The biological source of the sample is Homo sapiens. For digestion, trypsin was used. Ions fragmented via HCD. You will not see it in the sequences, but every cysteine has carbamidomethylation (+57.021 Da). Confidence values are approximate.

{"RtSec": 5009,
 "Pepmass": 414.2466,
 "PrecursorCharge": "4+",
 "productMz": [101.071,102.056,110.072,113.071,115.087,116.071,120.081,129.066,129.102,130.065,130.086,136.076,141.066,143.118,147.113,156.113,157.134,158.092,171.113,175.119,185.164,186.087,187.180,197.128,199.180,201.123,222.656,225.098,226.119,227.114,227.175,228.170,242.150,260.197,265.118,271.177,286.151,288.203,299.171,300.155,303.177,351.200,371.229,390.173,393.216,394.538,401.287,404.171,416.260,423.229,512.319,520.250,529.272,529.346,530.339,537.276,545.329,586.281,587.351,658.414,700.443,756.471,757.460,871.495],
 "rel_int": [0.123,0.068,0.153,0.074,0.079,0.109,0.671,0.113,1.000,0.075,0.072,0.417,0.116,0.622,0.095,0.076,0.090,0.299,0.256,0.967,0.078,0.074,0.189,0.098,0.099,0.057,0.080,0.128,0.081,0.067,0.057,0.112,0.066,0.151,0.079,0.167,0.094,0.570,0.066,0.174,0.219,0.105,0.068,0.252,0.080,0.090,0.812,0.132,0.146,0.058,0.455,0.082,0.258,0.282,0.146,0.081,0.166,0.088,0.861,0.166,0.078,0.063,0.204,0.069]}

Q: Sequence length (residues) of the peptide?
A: 14 residues.

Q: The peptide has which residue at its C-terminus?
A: The residue is arginine (R).

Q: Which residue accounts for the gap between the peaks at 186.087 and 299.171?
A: The two peaks differ by 113.084; this matches leucine or isoleucine (L/I), residue mass 113.084.

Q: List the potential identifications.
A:
* NALKLDKDNLQILR - 0.99

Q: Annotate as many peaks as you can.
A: 175.119 y1; 401.287 y3; 288.203 y2; 512.319 y4-NH3; 158.092 a2; 529.346 y4; 271.177 a3; 101.071 imm. Q; 186.087 b2; 871.495 y7; 299.171 b3; 756.471 y6

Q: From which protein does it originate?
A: N-alpha-acetyltransferase 16, NatA auxiliary subunit (NAA16, Q6N069), residues 105 to 118.

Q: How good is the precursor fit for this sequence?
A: From the calculated m/z, 414.2466, an error of 0.0 ppm follows.

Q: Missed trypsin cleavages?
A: 2; cleavage was missed after K4 and K7.

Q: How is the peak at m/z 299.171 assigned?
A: You are looking at b3 at m/z 299.171, which corresponds to the first 3 residues (NAL), charge 1+.